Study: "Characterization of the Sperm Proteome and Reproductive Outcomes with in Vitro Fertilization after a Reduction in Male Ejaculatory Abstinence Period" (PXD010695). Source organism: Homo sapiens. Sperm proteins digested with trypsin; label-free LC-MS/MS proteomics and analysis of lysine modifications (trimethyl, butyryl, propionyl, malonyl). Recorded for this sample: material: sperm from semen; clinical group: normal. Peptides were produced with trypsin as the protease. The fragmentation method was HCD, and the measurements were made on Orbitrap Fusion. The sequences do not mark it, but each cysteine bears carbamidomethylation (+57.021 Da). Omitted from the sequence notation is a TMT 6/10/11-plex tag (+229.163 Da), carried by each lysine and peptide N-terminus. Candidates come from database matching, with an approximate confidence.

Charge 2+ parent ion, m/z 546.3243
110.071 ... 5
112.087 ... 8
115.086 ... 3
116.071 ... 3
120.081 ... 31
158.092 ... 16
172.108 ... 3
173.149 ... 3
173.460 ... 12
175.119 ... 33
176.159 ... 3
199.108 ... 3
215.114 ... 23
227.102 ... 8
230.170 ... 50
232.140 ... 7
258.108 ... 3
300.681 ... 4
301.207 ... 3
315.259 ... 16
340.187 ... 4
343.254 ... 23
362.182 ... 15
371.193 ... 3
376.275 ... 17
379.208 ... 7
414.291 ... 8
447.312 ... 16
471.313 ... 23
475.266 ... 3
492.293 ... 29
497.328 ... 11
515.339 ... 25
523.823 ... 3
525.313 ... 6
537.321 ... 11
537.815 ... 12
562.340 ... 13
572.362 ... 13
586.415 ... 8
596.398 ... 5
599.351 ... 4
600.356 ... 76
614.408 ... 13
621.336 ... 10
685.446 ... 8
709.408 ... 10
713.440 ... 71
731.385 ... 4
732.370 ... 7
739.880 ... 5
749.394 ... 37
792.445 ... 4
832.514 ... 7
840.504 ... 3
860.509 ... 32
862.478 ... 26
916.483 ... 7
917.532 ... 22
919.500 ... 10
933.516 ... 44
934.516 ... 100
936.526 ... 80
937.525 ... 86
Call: LQELFGR 99%
Modifications: only the fixed ones
Explained intensity: 52%
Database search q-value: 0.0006
Source protein: Tetratricopeptide repeat protein 27 (TTC27, Q6P3X3)
Order not shown by the fragments: none
Fragment assignments: {"b3+": 600.36, "b4+": 713.44, "whole tag": 230.17, "y6+": 749.39, "y1+": 175.12, "b5+": 860.51, "F immonium": 120.08, "y4+": 492.29, "y2-NH3+": 215.11, "b1+": 343.25, "b2+": 471.31, "b6+": 917.53, "y1-NH3+": 158.09, "a1+": 315.26, "y3-NH3+": 362.18, "a3+": 572.36, "parent-NH3++": 537.82, "parent-H2O++": 537.32, "y5+": 621.34, "R-NH3 immonium": 112.09, "a4+": 685.45, "y2+": 232.14, "a5+": 832.51, "y3+": 379.21, "y6-NH3+": 732.37, "y6-H2O+": 731.39, "internal QE": 258.11, "y4-NH3+": 475.27, "internal QEL": 371.19}